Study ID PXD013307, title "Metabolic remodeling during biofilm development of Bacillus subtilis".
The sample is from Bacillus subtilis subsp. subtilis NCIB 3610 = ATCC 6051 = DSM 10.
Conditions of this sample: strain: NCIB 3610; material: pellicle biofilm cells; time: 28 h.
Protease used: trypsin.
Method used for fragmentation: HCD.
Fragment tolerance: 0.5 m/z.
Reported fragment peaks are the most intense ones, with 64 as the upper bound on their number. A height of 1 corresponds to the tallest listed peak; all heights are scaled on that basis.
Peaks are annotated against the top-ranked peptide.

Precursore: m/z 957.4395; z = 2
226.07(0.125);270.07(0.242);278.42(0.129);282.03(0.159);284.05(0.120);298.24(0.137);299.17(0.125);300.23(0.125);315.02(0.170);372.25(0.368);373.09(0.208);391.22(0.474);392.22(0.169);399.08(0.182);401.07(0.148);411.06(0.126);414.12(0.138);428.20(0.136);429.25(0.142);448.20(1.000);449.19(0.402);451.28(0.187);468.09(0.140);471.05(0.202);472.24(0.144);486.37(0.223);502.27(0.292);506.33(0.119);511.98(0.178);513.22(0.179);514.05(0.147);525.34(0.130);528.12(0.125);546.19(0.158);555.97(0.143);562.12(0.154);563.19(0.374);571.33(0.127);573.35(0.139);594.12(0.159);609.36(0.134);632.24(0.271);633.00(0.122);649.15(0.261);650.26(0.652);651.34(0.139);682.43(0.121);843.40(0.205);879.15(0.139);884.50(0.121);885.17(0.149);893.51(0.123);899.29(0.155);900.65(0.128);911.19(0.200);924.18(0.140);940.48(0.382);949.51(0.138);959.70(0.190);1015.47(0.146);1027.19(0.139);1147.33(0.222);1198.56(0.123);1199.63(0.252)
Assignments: 391.22 is y3 +PFK | 448.20 is y4 +G | 563.19 is y5 +N[Deamidated] | 650.26 is y6 +S | 893.51 is y16^2 | 315.02 is b2 +KW | 429.25 is b3 +N | 546.19 is y5-NH3 | 632.24 is y6-H2O | 513.22 is b4-NH3 | 502.27 is a4 | 884.50 is b16^2 or y16-H2O^2 | 392.22 is y3 M+1 | 449.19 is y4 M+1 | 651.34 is y6 M+1
Candidate: KWNTNAGDDYVSN[Deamidated]GPFK, 0.85
PTMs: deamidation on N13; Chemical formula: C85H120N22O29; Calculated monoisotopic mass: 1912.8592 Da; Share of listed intensity explained: 36%; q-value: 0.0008; Species: Bacillus subtilis; Neutral mass: 1912.864 Da; Residues whose order the peaks leave open: T4-V11, P15-K17